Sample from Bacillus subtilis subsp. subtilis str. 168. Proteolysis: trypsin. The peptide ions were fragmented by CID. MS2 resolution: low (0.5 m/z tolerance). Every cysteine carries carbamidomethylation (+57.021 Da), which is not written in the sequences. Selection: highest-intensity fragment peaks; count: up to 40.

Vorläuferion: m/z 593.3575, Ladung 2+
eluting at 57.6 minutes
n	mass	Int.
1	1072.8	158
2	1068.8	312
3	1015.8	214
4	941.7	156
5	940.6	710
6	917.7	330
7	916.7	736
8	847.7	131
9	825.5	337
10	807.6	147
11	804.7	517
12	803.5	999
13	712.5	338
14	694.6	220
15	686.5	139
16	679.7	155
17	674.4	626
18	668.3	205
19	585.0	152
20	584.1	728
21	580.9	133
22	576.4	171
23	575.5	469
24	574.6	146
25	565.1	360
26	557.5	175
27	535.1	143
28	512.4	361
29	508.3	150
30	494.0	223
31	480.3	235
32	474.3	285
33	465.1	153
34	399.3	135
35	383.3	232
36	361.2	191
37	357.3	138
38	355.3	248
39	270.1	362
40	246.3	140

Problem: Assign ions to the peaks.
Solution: 246.3 [y2 +KV], 361.2 [y3 +D], 474.3 [y4 +L], 674.4 [y6 +SL], 803.5 [y7 +E], 916.7 [y8 +I], 1015.8 [y9 +V], 508.3 [y9++], 1072.8 [y10 +G], 270.1 [b3 +IGV], 383.3 [b4 +I], 512.4 [b5 +E], 712.5 [b7 +SL], 825.5 [b8 +L], 940.6 [b9 +D], 1068.8 [b10 +K], 535.1 [b10++], 807.6 [b8-H2O], 355.3 [a4], 584.1 [parent-H2O++], 804.7 [y7 iso1], 917.7 [y8 iso1], 941.7 [b9 iso1]

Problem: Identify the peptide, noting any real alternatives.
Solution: IGVIESLLDKV [0.99]